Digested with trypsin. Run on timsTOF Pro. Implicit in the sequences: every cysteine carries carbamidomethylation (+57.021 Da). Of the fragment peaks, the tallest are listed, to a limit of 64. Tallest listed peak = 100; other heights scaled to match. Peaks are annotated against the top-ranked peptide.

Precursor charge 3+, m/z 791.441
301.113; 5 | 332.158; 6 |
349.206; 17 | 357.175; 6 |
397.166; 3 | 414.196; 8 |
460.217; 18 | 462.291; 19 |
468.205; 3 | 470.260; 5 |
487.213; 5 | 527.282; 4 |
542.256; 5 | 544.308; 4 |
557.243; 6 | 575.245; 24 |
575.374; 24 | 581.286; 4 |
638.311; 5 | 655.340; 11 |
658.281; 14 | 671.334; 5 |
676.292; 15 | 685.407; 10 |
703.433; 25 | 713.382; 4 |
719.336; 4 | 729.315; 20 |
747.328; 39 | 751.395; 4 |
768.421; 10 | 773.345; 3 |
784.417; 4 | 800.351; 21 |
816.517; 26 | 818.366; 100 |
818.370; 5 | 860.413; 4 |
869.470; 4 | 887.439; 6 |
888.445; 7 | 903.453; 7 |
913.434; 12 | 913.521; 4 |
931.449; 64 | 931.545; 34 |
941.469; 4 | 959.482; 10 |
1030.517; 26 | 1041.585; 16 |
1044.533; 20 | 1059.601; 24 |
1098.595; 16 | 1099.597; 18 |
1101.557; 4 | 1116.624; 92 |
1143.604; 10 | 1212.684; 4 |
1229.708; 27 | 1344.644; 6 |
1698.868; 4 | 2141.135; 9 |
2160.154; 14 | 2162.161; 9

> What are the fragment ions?
y3 = 349.206; y4 = 462.291; y5 = 575.374; y6 = 703.433; y7 = 816.517; y8 = 931.545; y9 = 1059.601; y10 = 1116.624; y11 = 1229.708; y20 = 2160.154; b5 = 544.308; b8 = 888.445; b9 = 959.482; b10 = 1030.517; b11 = 1143.604; y9-H2O = 1041.585; y10-NH3 = 1099.597; y11-NH3 = 1212.684; b6-NH3 = 655.340; b9-H2O = 941.469; internal GQD = 301.113; internal PYA = 332.158; internal QDL = 357.175; internal LGQD = 414.196; internal PYAQ = 460.217; internal DLQL = 470.260; internal PYAQD = 575.245; internal PYAQDT = 676.292

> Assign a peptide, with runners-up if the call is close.
LVPYAQDTAALLGQDLQLLTTK
Match confidence: 0.99

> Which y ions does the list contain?
y3, y4, y5, y6, y7, y8, y9, y10, y11 and y20.

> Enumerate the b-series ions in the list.
b5, b8, b9, b10 and b11.

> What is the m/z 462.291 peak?
For m/z 462.291, the assignment is y4: the last 4 residues (LTTK), charge 1+.

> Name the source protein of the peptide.
Apolipoprotein E (apoe, A0A8K9XM43, Oncorhynchus mykiss), residues 100 to 121.